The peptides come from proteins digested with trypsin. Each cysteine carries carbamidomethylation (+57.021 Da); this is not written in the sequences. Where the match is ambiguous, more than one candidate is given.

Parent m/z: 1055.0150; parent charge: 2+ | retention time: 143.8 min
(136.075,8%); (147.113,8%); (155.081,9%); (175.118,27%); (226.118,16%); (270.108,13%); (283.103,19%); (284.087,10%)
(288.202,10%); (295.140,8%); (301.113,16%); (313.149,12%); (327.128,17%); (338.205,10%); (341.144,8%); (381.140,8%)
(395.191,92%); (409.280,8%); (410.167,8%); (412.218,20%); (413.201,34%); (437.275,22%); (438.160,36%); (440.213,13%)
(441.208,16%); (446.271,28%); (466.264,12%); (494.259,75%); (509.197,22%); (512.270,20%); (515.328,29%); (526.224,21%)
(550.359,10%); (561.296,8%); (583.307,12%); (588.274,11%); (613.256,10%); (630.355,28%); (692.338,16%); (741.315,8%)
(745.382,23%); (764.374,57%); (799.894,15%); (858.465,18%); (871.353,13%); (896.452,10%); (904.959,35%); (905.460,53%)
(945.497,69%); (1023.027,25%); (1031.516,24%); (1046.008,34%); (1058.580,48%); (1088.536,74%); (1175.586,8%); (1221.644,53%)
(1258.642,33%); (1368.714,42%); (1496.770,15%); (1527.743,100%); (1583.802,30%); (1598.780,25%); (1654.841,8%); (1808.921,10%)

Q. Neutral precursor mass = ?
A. M = (m/z − 1.00728) × 2 = 2108.015 Da.

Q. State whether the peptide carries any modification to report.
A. Nope.

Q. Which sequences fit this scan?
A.
1. QGDPGASQFYLSLDDNLLR (confidence 0.99)

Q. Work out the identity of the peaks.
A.
imm Y 136.075
internal-PG 155.081
y1 175.118
internal-PGA 226.118
internal-GDP 270.108
b3-H2O 283.103
b3-NH3 284.087
y2 288.202
b3 301.113
internal-PGAS 313.149
internal-GDPG 327.128
internal-DPGA 341.144
b4-NH3 381.140
b5-NH3 438.160
internal-PGASQ 441.208
b6-NH3 509.197
y4 515.328
b6 526.224
internal-PGASQF 588.274
b7 613.256
y5 630.355
b8 741.315
y6 745.382
y7 858.465
b9-NH3 871.353
y16-NH3 2+ 896.452
y16 2+ 904.959
y16 2+ 13C 905.460
y8 945.497
p-H2O 2+ 1046.008
y9 1058.580
y10 1221.644
y11 1368.714
y12 1496.770
y13 1583.802
y14 1654.841
y16 1808.921